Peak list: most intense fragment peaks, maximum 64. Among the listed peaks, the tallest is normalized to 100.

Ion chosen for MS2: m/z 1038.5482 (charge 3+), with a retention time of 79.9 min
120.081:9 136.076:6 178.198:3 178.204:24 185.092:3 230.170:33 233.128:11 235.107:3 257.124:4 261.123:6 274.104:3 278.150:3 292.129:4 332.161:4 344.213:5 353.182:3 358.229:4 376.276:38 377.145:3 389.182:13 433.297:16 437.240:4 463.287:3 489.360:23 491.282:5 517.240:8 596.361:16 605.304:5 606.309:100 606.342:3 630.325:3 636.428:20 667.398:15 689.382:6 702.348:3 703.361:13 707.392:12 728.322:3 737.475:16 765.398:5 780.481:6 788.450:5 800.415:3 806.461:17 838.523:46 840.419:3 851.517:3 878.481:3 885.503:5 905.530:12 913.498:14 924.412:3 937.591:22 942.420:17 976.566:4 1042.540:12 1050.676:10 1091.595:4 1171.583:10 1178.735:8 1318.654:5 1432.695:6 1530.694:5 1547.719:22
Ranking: {"[TMT6plex]-NFDPPIEEFNDPYQQLVTTFIK[TMT6plex]": "high"}
Formula: C140[13C]8H219N29[15N]2O42 | From protein: Prenylcysteine oxidase 1 (Pcyox1, Q9CQF9) | Position in protein: 328-349 | Organism: Mus musculus | Residues whose order the peaks leave open: P12-Q14
Matched peaks:
y1	376.276
y2	489.360
y3	636.428
y4	737.475
y5	838.523
y6	937.591
y7	1050.676
y8	1178.735
b1	344.213
b2	491.282
b3	606.309
b4	703.361
b5	800.415
b6	913.498
b7	1042.540
b8	1171.583
b9	1318.654
b10	1432.695
b11	1547.719
b11-17	1530.694
a2	463.287
a6	885.503
int. PY-28	233.128
int. QQ	257.124
int. PY	261.123
int. YQ	292.129
int. FND	377.145
int. PYQ	389.182
int. PPIE	437.240
int. PYQQ	517.240
int. PYQQL	630.325
Imm-F	120.081
Imm-Y	136.076
tag ion	230.170

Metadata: The sample originates from Mus musculus. Recorded for this sample: run type: fraction series; material: liver; genotype: Hlcs floxed; time: 24 h fasted; tmt mix: eGFP-injected control and iCre-injected Hlcs liver knockout; fraction: 7. Enzymatic digestion was performed using trypsin. Spectra were recorded on Orbitrap Fusion Lumos using HCD fragmentation.